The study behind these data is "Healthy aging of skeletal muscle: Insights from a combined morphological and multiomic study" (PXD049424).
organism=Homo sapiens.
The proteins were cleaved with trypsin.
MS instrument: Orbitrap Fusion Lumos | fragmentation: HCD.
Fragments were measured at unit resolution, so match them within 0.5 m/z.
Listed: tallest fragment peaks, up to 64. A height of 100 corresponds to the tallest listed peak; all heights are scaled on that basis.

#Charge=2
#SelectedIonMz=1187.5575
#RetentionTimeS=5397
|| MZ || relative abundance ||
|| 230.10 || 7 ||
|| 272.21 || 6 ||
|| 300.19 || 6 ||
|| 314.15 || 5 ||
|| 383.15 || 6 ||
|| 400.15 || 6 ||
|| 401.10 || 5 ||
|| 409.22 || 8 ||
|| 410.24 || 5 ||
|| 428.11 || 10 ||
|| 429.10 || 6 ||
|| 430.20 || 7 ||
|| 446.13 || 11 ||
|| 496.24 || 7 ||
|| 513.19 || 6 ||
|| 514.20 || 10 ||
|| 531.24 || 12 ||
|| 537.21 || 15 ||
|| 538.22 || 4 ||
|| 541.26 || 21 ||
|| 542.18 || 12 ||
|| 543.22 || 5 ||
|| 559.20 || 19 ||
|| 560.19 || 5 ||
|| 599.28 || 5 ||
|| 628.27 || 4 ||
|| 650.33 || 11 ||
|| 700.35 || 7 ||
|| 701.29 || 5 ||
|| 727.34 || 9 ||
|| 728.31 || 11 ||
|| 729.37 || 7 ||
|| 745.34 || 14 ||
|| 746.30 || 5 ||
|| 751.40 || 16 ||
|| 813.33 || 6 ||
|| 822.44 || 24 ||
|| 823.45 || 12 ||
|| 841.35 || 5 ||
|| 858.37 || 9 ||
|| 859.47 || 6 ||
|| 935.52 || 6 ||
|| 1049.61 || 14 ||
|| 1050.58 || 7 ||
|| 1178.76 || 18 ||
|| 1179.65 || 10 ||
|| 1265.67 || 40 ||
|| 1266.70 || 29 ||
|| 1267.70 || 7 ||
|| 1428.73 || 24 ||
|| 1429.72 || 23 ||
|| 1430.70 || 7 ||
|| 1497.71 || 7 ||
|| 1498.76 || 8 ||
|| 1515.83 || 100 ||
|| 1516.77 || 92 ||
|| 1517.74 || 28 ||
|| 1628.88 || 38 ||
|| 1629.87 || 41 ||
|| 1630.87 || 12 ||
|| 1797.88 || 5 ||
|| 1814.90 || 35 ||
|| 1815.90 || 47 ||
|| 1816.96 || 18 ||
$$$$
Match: ESDNIWISYSENIATLQFSR selected as M+1
ID confidence: 25%
Not ruled out: ESDNIWISYSEN(deam)IATLQFSR, 20%
The 1 Da shift has two readings: isotope or deamidation.
Measured neutral mass: 2373.100 Da (M+1 peak)
Fragment annotation, assuming the first:
| m/z | ion |
|---|---|
| 314.15 | b3-H2O |
| 409.22 | y3 |
| 428.11 | b4-H2O |
| 446.13 | b4 |
| 531.24 | a5 |
| 537.21 | y4 |
| 538.22 | y4 isotope |
| 541.26 | b5-H2O |
| 559.20 | b5 |
| 560.19 | b5 isotope |
| 650.33 | y5 |
| 727.34 | b6-H2O |
| 728.31 | b6-NH3 |
| 729.37 | b6-NH3 isotope |
| 745.34 | b6 |
| 746.30 | b6 isotope |
| 751.40 | y6 |
| 822.44 | y7 |
| 823.45 | y7 isotope |
| 841.35 | b7-NH3 |
| 858.37 | b7 |
| 859.47 | b7 isotope |
| 935.52 | y8 |
| 1049.61 | y9 |
| 1050.58 | y9 isotope |
| 1265.67 | y11 |
| 1266.70 | y11 isotope |
| 1428.73 | y12 |
| 1429.72 | y12 isotope |
| 1497.71 | y13-H2O |
| 1498.76 | y13-NH3 |
| 1515.83 | y13 |
| 1516.77 | y13 isotope |
| 1628.88 | y14 |
| 1629.87 | y14 isotope |
| 1797.88 | y15-NH3 |
| 1814.90 | y15 |
| 1815.90 | y15 isotope |